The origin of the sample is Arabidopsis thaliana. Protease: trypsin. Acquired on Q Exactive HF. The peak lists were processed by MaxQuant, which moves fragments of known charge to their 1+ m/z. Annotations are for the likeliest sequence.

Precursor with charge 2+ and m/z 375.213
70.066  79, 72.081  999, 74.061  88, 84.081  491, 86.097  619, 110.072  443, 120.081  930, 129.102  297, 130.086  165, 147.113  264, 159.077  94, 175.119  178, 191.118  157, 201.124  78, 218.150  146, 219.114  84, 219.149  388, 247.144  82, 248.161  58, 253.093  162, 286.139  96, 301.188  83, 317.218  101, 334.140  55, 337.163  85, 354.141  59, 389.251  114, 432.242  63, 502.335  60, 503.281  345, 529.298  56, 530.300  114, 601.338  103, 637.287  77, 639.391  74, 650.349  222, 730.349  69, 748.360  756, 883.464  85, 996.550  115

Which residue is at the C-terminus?
That is lysine (K).

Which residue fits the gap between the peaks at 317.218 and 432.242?
The spacing of 115.024 matches aspartate (D), whose residue mass is 115.027.

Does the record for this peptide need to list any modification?
None.

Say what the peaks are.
{"147.11": "y1 +K", "218.15": "y2 +A", "317.22": "y3 +V", "432.24": "y4 +D", "503.28": "y5 +A", "650.35": "y6 +F", "247.14": "b2 +VF", "129.10": "y1-H2O", "130.09": "y1-NH3", "201.12": "y2-NH3", "219.15": "a2", "191.12": "internal FA-CO", "219.11": "internal FA", "286.14": "internal ADV", "334.14": "internal FAD", "72.08": "imm(V)", "84.08": "imm(K-NH3)", "120.08": "imm(F)"}

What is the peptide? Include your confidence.
VFADVAK
P(correct): 0.99
Alternatives: none

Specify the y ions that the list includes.
y1, y2, y3, y4, y5 and y6.

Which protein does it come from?
Agmatine deiminase (AIH, Q8GWW7), residues 46 to 52; it is shared, with other genes numbering 3.

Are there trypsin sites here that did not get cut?
Zero missed sites.

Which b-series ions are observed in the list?
b2.